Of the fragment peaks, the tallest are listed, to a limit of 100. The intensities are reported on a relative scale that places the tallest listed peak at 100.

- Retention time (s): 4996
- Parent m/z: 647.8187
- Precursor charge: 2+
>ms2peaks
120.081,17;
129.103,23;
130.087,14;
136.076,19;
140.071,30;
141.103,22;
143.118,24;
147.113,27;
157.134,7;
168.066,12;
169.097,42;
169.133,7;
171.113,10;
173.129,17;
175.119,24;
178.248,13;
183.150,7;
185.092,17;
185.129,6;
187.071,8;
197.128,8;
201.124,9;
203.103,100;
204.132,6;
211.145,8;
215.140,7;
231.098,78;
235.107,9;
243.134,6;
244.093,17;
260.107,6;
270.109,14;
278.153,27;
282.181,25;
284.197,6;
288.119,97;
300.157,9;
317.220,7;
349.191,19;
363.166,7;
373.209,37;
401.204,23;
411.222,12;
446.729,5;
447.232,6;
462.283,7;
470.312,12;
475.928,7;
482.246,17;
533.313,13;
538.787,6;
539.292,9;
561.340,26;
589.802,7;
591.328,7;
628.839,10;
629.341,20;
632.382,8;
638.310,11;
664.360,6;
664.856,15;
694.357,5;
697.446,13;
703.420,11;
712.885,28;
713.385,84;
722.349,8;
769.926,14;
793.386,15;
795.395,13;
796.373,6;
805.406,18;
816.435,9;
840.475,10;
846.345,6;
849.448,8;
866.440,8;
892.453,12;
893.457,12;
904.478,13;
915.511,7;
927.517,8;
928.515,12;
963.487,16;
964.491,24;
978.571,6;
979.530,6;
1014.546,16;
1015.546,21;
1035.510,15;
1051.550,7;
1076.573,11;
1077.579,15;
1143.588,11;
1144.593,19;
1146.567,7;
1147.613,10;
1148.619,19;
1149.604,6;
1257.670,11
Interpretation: GADFVEDPFLGK
Reliability: very likely, 90%
Mods: none; Precursor mass error: -1.0 ppm; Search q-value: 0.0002; Precursor neutral mass: 1293.623 Da; Termini: one end was not made by the enzyme; Order not fixed by the main ion series: G1-D3, E6-D7, P8-F9
Peak labels: F immonium 120.081 | y1-H2O 129.103 | y1-NH3 130.087 | y1 147.113 | y2 204.132 | b3 244.093 | y3 317.220 | y5 561.340 | y7 805.406 | y8 904.478 | y9 1051.550

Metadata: Sample organism: Moorella thermoacetica ATCC 39073. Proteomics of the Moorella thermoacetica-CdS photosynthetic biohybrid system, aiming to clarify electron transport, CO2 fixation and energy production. Conditions of this sample: strain: ATCC 39073. Digested with trypsin. Mass spectrometer: Orbitrap Fusion Lumos. Fragmentation method: HCD.